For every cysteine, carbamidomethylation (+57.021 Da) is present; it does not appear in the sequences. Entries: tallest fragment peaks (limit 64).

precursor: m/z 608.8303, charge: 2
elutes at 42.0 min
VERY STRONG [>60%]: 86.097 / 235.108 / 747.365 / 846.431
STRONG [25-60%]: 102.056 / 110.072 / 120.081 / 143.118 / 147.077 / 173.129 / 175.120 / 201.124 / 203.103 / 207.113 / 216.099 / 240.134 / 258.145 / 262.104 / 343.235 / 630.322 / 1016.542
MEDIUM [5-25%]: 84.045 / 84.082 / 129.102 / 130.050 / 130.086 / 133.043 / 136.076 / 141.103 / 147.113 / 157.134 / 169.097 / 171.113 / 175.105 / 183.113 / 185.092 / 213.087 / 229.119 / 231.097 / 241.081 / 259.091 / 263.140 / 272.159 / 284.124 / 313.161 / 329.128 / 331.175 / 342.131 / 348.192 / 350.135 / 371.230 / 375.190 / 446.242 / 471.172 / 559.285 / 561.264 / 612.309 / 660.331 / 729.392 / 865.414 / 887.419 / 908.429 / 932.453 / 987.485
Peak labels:
175.120	y1 +R
446.242	y4 +AAE
561.264	y5 +D
660.331	y6 +V
747.365	y7 +S
846.431	y8 +V
1016.542	y10 +GI
201.124	b2 +VT
258.145	b3 +G
371.230	b4 +I
183.113	b2-H2O
240.134	b3-H2O
173.129	a2
343.235	a4
272.159	int TGI
84.045	imm(E-H2O)
86.097	imm(L/I)
102.056	imm(E)
Peptide call: VTGIVSVDAAER
How sure: almost certain, 99%
Chemical formula: C51H89N15O19
Theoretical neutral mass: 1215.6459 Da
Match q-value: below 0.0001
Stretches of unproven order: V1-T2, A9-E11

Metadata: The sample comes from Paracoccus denitrificans PD1222. enzyme=trypsin. Mass spectrometer used: Q Exactive.